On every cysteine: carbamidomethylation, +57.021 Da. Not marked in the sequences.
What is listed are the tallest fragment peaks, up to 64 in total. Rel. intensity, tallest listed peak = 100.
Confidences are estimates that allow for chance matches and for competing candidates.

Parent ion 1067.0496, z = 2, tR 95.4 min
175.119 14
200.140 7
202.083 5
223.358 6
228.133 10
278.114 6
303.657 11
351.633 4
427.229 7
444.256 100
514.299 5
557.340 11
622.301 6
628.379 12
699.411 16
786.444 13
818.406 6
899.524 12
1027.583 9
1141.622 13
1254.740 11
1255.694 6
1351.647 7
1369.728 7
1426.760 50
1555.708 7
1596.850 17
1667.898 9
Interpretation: YNSTAGIGDLNQLSAAIPATR (99%)
Elemental formula: C91H149N27O32
Monoisotopic mass: 2132.0862 Da
Precursor mass error: -0.7 ppm
Intensity explained: 86%
Cleavages seen: 15 of 20
Protein: Copine-8 (CPNE8, Q86YQ8)
Species: Homo sapiens
Stretches of unproven order: Y1-N2, S3-T4, G6-I7, P18-T20
Peak identities: 175.119: y1+; 200.140: LN-CO internal; 202.083: NS internal; 228.133: LN internal; 278.114: b2+; 427.229: y4-NH3+; 444.256: y4+; 514.299: y10++; 557.340: y5+; 628.379: y6+; 699.411: y7+; 786.444: y8+; 899.524: y9+; 1027.583: y10+; 1141.622: y11+; 1254.740: y12+; 1369.728: y13+; 1426.760: y14+; 1596.850: y16+; 1667.898: y17+

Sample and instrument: Species listed for the study: Caenorhabditis elegans and Homo sapiens. The peptides result from digestion with trypsin. The measurements used Q Exactive HF as the mass spectrometer and HCD for fragmentation.